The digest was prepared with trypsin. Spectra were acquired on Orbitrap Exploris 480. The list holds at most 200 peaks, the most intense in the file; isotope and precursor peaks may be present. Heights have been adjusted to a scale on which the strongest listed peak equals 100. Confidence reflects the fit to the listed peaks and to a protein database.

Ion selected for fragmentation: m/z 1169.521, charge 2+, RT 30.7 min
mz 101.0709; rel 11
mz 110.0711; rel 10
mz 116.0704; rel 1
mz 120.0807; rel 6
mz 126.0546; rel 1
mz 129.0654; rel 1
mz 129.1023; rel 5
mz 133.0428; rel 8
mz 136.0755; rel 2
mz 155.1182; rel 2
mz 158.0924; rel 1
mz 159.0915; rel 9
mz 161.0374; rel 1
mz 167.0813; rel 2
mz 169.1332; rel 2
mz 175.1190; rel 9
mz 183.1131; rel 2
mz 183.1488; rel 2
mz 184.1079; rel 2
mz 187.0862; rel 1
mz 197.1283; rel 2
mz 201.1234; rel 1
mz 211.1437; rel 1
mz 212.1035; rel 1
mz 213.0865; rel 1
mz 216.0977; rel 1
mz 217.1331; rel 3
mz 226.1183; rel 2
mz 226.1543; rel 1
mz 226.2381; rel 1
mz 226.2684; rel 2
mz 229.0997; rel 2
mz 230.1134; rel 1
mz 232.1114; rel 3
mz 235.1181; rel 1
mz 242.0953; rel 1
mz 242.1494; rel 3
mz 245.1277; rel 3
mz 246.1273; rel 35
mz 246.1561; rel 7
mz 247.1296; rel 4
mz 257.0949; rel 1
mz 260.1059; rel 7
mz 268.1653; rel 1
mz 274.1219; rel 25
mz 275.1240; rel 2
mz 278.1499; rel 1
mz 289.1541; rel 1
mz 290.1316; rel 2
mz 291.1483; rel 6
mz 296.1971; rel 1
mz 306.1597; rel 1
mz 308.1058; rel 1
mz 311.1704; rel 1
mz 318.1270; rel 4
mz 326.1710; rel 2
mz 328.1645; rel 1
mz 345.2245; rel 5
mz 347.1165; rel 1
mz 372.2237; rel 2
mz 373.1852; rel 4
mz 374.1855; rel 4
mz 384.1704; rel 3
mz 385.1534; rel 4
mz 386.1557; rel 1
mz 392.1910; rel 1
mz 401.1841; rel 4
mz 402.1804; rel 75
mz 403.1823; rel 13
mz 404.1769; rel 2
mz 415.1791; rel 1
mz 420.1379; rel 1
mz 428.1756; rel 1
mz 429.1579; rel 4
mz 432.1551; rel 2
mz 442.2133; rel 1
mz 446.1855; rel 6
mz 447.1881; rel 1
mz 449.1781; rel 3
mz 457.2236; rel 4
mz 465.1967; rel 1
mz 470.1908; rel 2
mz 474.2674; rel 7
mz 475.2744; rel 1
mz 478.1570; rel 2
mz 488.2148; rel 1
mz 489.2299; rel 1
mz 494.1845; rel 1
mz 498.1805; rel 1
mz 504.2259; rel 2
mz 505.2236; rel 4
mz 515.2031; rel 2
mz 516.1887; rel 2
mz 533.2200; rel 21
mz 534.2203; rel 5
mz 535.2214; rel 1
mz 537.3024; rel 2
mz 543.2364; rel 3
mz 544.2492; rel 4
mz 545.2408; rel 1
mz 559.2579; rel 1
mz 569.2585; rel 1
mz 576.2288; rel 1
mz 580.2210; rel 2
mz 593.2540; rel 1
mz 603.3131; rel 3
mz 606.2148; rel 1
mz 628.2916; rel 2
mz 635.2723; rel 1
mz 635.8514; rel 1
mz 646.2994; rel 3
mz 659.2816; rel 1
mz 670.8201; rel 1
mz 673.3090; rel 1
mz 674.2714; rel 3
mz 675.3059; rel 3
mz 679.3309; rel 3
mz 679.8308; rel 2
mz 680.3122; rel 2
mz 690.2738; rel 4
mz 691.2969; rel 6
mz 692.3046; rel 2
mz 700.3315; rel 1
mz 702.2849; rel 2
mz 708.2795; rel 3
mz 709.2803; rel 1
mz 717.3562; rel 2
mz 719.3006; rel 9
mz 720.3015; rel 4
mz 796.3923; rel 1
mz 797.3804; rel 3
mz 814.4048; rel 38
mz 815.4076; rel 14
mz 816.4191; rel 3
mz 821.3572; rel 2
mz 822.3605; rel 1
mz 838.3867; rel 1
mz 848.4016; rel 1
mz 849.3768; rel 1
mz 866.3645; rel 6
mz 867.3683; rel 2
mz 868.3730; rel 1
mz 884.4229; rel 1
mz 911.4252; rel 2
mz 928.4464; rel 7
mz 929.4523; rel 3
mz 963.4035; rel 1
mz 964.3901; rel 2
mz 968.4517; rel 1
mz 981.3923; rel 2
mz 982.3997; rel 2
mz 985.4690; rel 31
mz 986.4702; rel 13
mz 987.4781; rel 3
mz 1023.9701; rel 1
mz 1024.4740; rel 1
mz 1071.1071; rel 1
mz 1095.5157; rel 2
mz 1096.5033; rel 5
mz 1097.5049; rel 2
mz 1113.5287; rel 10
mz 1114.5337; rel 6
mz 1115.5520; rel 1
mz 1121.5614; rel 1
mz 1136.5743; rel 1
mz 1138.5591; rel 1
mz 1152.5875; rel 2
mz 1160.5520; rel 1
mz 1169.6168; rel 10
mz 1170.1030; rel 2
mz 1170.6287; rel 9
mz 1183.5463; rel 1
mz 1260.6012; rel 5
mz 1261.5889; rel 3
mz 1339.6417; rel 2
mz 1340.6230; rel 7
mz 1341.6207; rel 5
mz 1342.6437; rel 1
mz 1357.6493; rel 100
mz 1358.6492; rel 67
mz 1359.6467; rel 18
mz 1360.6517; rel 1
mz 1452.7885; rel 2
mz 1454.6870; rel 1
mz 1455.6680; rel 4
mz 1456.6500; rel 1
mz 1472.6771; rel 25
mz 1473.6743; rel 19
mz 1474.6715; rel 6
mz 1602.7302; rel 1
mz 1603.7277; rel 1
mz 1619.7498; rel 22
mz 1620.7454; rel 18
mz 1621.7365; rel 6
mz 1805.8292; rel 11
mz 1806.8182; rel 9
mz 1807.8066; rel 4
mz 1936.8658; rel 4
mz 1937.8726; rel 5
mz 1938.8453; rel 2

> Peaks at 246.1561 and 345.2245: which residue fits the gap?
Gap of 99.0684 observed, consistent with residue mass 99.0684 for valine (V).

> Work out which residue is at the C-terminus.
The residue is arginine (R).

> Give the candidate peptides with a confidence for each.
C(cam)IQMWFDPFQGNPNEEVAR
Est. probability: 0.99

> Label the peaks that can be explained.
immonium Q at 101.0709; immonium F at 120.0807; a1 at 133.0428; y1-NH3 at 158.0924; immonium W at 159.0915; y1 at 175.1190; internal-NP-CO at 184.1079; internal-NP at 212.1035; internal-DP at 213.0865; internal-PF-CO at 217.1331; internal-QM-CO at 232.1114; internal-IQ at 242.1494; internal-PF at 245.1277; a2 at 246.1273; y2 at 246.1561; a2 M+1 at 247.1296; internal-QM at 260.1059; b2 at 274.1219; b2 M+1 at 275.1240; internal-MW-CO at 290.1316; internal-MW at 318.1270; y3 at 345.2245; internal-PFQ at 373.1852; b3-H2O at 384.1704; b3-NH3 at 385.1534; b3-NH3 M+1 at 386.1557; b3 at 402.1804; b3 M+1 at 403.1823; internal-QMW at 446.1855; internal-QMW M+1 at 447.1881; internal-MWF at 465.1967; internal-PNEE at 470.1908; y4 at 474.2674; y4 M+1 at 475.2744; internal-DPFQ at 488.2148; a4 at 505.2236; b4 at 533.2200; b4 M+1 at 534.2203; b4 M+2 at 535.2214; internal-PFQGN at 544.2492; internal-PNEEV at 569.2585; internal-MWFD at 580.2210; internal-QMWF at 593.2540; y5 at 603.3131; y12-NH3 2+ at 670.8201; y12 2+ at 679.3309; y12 2+ M+1 at 679.8308; y6-NH3 at 700.3315; y6 at 717.3562; b5 at 719.3006; b5 M+1 at 720.3015; y7-H2O at 796.3923; y7-NH3 at 797.3804; y7 at 814.4048; y7 M+1 at 815.4076; b6 at 866.3645; b6 M+1 at 867.3683; b6 M+2 at 868.3730; y8-NH3 at 911.4252; y8 at 928.4464; y8 M+1 at 929.4523; y9-NH3 at 968.4517; b7 at 981.3923; b7 M+1 at 982.3997; y9 at 985.4690; y9 M+1 at 986.4702; y9 M+2 at 987.4781; y10-H2O at 1095.5157; y10-NH3 at 1096.5033; y10-NH3 M+1 at 1097.5049; y10 at 1113.5287; y10 M+1 at 1114.5337; y11 at 1260.6012; y12-H2O at 1339.6417; y12-NH3 at 1340.6230; y12-NH3 M+1 at 1341.6207; y12 at 1357.6493; y12 M+1 at 1358.6492; y12 M+2 at 1359.6467; y12 M+3 at 1360.6517; y13 at 1472.6771; y13 M+1 at 1473.6743; y13 M+2 at 1474.6715; y14-NH3 at 1602.7302; y14-NH3 M+1 at 1603.7277; y14 at 1619.7498; y14 M+1 at 1620.7454; y14 M+2 at 1621.7365; y15 at 1805.8292; y15 M+1 at 1806.8182; y15 M+2 at 1807.8066; y16 at 1936.8658; y16 M+1 at 1937.8726

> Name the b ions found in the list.
b2, b3, b4, b5, b6 and b7.

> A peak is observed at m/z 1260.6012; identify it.
The annotation at m/z 1260.6012 is y11, which stands for the last 11 residues (FQGNPNEEVAR), charge 1+.

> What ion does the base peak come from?
That's y12 at m/z 1357.6493, in other words the last 12 residues (PFQGNPNEEVAR), charge 1+.